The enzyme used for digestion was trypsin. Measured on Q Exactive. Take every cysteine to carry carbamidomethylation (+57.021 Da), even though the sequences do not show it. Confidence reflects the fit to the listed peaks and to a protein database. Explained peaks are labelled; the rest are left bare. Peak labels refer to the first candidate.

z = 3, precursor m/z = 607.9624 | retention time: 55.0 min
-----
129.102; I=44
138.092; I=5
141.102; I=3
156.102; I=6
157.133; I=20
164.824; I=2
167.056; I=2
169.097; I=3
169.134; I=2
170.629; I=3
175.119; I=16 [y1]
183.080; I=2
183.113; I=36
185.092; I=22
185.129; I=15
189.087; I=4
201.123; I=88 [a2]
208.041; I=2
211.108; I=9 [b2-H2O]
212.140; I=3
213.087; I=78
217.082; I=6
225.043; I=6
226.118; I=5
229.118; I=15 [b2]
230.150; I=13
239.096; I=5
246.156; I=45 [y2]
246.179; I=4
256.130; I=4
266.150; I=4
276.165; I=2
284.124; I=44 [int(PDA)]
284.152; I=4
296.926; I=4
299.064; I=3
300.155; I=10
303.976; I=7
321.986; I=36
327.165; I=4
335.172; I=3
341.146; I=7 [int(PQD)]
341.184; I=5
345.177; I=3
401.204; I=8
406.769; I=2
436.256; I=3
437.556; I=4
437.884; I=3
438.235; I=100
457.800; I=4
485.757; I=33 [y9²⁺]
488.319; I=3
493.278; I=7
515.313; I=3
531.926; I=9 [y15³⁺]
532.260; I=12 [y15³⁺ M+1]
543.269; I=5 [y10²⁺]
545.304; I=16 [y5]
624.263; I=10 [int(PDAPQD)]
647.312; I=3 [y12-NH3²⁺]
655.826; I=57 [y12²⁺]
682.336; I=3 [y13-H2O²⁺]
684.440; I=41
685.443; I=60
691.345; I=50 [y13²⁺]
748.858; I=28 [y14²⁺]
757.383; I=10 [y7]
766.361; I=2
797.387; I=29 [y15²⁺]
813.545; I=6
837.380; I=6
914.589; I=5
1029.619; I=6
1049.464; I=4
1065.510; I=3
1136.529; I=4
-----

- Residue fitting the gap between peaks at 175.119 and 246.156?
  The observed gap, 71.037, agrees with the residue mass of alanine (A), 71.037.

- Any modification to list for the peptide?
  No modifications to list.

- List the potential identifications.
  EVPDAPQDGRPDAVEAR (99%)
Probably mixed in: ALDTKPVVITR, charge 2, m/z 606.87; its peaks: b2 185.129, y2 276.165, b3 300.155, b4 401.204, y4 488.319, y6 684.440